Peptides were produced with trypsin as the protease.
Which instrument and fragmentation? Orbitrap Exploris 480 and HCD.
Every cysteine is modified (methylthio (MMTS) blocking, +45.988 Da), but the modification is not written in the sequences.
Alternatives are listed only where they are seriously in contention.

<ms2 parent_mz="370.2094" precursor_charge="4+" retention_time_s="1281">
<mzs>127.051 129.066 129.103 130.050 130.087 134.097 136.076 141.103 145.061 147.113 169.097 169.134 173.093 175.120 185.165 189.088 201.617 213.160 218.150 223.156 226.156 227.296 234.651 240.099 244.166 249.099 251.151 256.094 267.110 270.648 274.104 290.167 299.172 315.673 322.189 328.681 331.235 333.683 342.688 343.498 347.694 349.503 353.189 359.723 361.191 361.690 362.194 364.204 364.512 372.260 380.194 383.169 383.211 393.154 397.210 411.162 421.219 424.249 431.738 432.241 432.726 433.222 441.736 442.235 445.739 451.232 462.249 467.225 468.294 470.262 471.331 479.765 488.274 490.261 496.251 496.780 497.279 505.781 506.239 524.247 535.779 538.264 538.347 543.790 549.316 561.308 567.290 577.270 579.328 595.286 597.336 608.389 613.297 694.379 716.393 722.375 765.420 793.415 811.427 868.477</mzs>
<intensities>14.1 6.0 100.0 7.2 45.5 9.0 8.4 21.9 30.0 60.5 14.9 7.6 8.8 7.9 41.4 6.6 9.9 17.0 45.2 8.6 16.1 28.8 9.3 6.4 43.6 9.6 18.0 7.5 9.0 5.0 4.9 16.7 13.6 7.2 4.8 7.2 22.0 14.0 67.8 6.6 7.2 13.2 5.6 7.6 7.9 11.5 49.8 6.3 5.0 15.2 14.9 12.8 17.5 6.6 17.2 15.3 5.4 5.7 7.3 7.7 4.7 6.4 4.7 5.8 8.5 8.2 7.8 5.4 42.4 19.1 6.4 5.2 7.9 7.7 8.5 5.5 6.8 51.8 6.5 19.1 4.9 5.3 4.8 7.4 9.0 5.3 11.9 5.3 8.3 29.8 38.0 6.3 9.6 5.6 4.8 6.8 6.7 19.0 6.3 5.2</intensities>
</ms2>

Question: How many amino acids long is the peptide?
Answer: Its length is 13 residues.

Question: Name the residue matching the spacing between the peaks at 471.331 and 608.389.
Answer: The observed gap, 137.058, agrees with the residue mass of histidine (H), 137.059.

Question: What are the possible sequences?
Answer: LVSGEQQQHVKPK (high)

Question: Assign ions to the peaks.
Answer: y1-H2O = 129.10; y1-NH3 = 130.09; y1 = 147.11; a2 = 185.17; b2 = 213.16; y2-H2O = 226.16; y2 = 244.17; y3 = 372.26; y4 = 471.33; y8-NH3++ = 488.27; y9++ = 561.31; y5 = 608.39

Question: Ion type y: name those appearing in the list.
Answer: y1, y2, y3, y4, y5 and y9.